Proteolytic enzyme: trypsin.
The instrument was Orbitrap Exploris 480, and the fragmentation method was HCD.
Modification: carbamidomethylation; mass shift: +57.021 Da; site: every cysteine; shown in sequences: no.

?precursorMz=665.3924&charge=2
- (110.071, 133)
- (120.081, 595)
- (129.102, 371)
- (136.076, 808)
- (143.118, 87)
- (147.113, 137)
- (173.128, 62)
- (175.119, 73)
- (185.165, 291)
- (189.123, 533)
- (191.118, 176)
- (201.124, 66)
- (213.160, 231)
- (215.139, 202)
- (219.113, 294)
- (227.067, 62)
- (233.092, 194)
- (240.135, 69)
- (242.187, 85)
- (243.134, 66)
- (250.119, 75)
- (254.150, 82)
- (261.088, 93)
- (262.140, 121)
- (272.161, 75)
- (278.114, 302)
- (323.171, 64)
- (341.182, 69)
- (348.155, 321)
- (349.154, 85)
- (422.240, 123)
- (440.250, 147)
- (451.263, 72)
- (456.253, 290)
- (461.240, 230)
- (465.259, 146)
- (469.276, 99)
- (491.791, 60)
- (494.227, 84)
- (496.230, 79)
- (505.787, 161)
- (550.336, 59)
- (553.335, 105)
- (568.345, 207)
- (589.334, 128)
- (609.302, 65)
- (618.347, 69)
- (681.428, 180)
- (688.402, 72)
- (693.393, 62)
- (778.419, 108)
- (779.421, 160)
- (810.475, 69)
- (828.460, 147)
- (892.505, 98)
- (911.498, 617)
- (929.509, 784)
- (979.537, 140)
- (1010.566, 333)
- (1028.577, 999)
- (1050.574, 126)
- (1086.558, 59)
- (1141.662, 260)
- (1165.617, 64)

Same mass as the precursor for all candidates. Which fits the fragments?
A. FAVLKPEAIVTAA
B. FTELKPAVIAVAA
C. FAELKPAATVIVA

C. Count the b and y ions that match: 2 for A, 0 for B and 10 for C.

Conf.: secure
What each peak is:
mz,ion
120.08,imm(F)
173.13,int(TV-CO)
185.17,int(VI-CO)
189.12,y2
191.12,a2
201.12,int(TV)
213.16,int(VI)
215.14,int(EL-CO)
219.11,b2
240.14,int(PAA)
242.19,int(LK)
243.13,int(EL)
254.15,int(ATV-H2O)
272.16,int(ATV)
341.18,int(PAAT)
348.16,b3
440.25,int(PAATV)
456.25,b9-H2O^2
461.24,b4
465.26,b9^2
505.79,b10-H2O^2
553.34,int(PAATVI)
589.33,b5
828.46,b8
911.50,b9-H2O
929.51,b9
1010.57,b10-H2O
1028.58,b10
1141.66,b11